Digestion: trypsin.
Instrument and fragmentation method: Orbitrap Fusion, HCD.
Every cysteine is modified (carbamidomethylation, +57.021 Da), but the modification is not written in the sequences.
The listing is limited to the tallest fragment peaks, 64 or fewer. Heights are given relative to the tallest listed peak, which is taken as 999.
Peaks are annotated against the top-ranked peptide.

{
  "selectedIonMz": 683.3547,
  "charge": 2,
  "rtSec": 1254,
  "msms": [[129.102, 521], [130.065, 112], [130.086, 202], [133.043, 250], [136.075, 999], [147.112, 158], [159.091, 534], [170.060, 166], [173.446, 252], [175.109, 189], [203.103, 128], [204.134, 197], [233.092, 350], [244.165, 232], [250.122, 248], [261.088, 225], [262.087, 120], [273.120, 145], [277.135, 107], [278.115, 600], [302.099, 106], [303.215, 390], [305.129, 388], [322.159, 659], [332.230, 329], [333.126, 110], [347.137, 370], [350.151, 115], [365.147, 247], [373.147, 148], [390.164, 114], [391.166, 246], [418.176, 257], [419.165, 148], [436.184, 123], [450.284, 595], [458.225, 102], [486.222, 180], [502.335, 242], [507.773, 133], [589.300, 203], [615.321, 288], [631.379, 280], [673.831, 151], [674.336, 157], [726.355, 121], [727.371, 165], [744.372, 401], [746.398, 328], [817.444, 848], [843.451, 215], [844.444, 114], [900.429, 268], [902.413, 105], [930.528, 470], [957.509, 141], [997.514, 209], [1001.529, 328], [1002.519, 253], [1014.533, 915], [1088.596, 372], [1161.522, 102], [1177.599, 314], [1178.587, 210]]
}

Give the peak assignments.
129.102 [y1-H2O]; 130.086 [y1-NH3]; 136.075 [imm Y]; 147.112 [y1]; 204.134 [y2]; 250.122 [a2]; 261.088 [b2-NH3]; 273.120 [int(NSA)]; 278.115 [b2]; 302.099 [int(DEG)]; 332.230 [y3]; 347.137 [b3-H2O]; 365.147 [b3]; 418.176 [b4-H2O]; 436.184 [b4]; 502.335 [y5]; 631.379 [y6]; 817.444 [y8]; 930.528 [y9]; 1088.596 [y11]

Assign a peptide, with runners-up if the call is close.
1. YNSAIADEGLKGK - 0.99

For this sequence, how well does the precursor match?
The deviation from the calculated m/z of 683.3541 is +0.9 ppm.

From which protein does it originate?
UPF0597 protein FN1147 (FN1147, Q8REF9), residues 204 to 216 (shared; other genes: 1).

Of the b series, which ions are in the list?
b2, b3 and b4.

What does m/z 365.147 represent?
The m/z 365.147 peak is b3, meaning the first 3 residues (YNS), charge 1+.